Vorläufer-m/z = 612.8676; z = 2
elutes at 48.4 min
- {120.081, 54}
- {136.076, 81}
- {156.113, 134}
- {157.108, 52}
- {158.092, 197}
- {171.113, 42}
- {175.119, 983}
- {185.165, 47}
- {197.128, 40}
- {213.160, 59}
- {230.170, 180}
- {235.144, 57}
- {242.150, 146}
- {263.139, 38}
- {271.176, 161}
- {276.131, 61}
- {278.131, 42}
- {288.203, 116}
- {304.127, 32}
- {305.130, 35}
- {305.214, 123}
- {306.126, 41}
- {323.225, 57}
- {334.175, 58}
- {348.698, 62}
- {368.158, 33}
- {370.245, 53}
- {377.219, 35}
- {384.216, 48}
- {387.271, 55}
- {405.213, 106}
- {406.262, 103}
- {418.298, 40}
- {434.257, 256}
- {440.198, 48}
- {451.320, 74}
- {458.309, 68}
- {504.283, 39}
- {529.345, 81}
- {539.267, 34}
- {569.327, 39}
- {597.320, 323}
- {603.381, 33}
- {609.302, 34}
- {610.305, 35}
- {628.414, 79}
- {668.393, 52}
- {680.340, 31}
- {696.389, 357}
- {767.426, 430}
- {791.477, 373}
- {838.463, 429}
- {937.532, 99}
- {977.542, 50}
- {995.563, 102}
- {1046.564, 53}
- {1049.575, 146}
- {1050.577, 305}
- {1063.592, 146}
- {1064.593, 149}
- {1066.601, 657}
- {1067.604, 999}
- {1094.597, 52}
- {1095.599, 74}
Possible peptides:
* [+304.2071]-EYVAAVLR: high, 99%
PTMs: a TMTpro tag on the N-terminus
Elemental formula: C50[13C]7H94N12[15N]2O15
Calculated mass: 1223.7199 Da
Share of listed intensity explained: 56%
Protein match: Vacuolar protein sorting-associated protein 11 homolog (Vps11, D3ZTB4)
Location: 736-743
Species: Rattus norvegicus
Precursor neutral mass: 1223.721 Da
Residues the ladder does not order: none
Fragment annotation: 175.119: y1+; 288.203: y2+; 387.271: y3+; 458.309: y4+; 529.345: y5+; 628.414: y6+; 791.477: y7+; 434.257: b1+; 597.320: b2+; 696.389: b3+; 767.426: b4+; 838.463: b5+; 937.532: b6+; 157.108: y1-H2O+; 158.092: y1-NH3+; 271.176: y2-NH3+; 370.245: y3-NH3+; 406.262: a1+; 569.327: a2+; 668.393: a3+; 171.113: int(VA); 185.165: int(VL-CO); 213.160: int(VL); 235.144: int(YV-CO); 242.150: int(VAA); 263.139: int(YV); 334.175: int(YVA); 405.213: int(YVAA); 136.076: imm. Y; 305.214: tag ion

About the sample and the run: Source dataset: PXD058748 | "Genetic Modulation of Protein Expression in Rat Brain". The sample is from Rattus norvegicus. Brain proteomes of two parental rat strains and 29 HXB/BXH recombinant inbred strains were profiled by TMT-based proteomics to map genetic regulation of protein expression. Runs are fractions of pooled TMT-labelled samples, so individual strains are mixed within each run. The sample: material: whole brain. Protease: trypsin. Fragmentation was carried out by HCD, with Orbitrap Fusion as the instrument.